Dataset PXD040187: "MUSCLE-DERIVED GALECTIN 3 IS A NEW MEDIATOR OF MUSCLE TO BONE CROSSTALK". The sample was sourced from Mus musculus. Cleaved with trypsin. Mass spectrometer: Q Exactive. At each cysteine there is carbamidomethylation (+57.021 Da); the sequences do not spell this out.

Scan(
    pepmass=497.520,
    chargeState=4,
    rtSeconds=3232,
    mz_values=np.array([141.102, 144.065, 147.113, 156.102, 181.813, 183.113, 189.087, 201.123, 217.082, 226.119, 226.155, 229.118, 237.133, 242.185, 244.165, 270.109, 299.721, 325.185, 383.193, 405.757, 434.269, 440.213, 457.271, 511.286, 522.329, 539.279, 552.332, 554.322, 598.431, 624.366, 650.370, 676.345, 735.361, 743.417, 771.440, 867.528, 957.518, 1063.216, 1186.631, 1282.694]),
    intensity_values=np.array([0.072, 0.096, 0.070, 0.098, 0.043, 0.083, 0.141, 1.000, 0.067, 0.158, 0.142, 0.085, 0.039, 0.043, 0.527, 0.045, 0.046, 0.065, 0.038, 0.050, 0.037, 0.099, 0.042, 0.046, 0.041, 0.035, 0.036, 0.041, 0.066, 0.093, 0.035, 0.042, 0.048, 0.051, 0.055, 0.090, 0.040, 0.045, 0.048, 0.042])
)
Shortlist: {"DIDTPQVDVHGPDLKIPK": "90%"}
Modified residues: none
Chemical formula: C88H143N23O29
Explained intensity: 75%
Bonds covered: 7 of 17
From protein: AHNAK nucleoprotein (Ahnak, E9Q616)
Location: 733-750
Species: Mus musculus
Cleavage: one end was not made by the enzyme
Order taken from the database: D1-I2, D3-D8, V9-H10, P12-D13, L14-I16
Assignments: 147.113 = y1 | 244.165 = y2 | 598.431 = y5 | 299.721 = y5++ | 405.757 = y7++ | 867.528 = y8 | 434.269 = y8++ | 552.332 = y10++ | 229.118 = b2 | 226.155 = y2-H2O | 650.370 = y12-H2O++ | 201.123 = a2 | 189.087 = internal-DT-CO | 217.082 = internal-DT | 226.119 = internal-PQ | 237.133 = internal-VH | 242.185 = internal-LK | 270.109 = internal-GPD | 325.185 = internal-PQV | 383.193 = internal-GPDL | 440.213 = internal-PQVD | 539.279 = internal-PQVDV | 676.345 = internal-PQVDVH